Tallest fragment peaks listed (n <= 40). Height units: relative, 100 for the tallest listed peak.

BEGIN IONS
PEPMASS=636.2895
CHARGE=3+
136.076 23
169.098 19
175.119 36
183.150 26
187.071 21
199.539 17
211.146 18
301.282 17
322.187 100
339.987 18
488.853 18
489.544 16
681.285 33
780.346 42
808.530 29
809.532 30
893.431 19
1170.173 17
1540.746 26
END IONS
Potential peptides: {"GENDMPLEQIVEDDFR": 0.90}
Mods: none; Calculated mass: 1905.8415 Da; Precursor mass error: +2.7 ppm; Intensity explained: 56%; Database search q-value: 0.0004; Protein's organism: Sordaria macrospora; Stretches of unproven order: G1-E2, N3-Q9, E12-D14
Fragment assignments:
y2	322.187
y6	780.346
y1	175.119
y5	681.285
int(PL-CO)	183.150
b2	187.071
y7	893.431
int(PL)	211.146

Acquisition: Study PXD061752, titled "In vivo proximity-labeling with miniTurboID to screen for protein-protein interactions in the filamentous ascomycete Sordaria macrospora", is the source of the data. Source species: Sordaria macrospora. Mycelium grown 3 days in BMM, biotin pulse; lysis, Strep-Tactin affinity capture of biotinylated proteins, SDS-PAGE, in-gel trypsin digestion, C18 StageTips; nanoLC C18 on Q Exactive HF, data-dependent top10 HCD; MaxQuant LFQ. Conditions of this sample: material: mycelium, biotin affinity-enriched proteins; medium: Biomalt maize medium. The protease used was trypsin. Data were collected on Q Exactive HF. The peak lists were processed by MaxQuant, which moves fragments of known charge to their 1+ m/z.